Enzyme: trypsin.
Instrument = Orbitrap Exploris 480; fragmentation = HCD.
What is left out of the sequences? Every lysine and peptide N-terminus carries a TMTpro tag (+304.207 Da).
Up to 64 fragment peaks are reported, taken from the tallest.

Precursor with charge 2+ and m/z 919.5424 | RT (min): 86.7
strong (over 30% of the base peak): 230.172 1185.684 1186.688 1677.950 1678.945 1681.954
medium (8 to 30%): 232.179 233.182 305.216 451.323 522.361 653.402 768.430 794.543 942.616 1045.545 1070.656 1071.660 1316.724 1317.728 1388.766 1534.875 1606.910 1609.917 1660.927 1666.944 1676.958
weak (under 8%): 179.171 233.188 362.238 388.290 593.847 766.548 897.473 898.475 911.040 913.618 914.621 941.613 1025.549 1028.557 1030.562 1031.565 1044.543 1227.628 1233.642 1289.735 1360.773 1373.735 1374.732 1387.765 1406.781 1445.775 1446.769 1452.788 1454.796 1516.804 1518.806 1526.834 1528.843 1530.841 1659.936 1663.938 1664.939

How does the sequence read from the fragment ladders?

Precursor m/z 919.5424, charge 2+, neutral mass 1837.070 Da.

y ions: C-terminus first, starting mass water plus a proton (19.018):
y1 451.323: +432.305 = K(+304.21)
y2 522.361: +71.038 = A
y3 653.402: +131.041 = M
y4 768.430: +115.028 = D
y5 897.473: +129.043 = E
y6 1044.543: +147.070 = F
Step from the final y ion to the whole peptide (MH+): 793.53 = a gap consistent with G + K(+304.21), after taking off the terminal +304.21

Reading the b ions from the N-terminus, with a proton (1.007) as the start:
b1 362.238: +361.231 = G with the terminal +304.21
b2 794.543: +432.305 = K(+304.21)
b3 941.613: +147.070 = F
b4 1070.656: +129.043 = E
b5 1185.684: +115.028 = D
b6 1316.724: +131.040 = M
b7 1387.765: +71.041 = A
From the last b ion to the whole peptide (MH+ - H2O): 432.30 = K(+304.21)

Calculated mass 1837.059 Da; matched peptide GKFEDMAK.

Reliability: almost certain
Fragment matches:
- 305.216: cleaved tag
- 362.238: b1+
- 451.323: y1+
- 522.361: y2+
- 653.402: y3+
- 766.548: a2+
- 768.430: y4+
- 794.543: b2+
- 897.473: y5+
- 913.618: a3+
- 914.621: a3+ isotope
- 941.613: b3+
- 942.616: b3+ isotope
- 1044.543: y6+
- 1070.656: b4+
- 1185.684: b5+
- 1186.688: b5+ isotope
- 1316.724: b6+
- 1387.765: b7+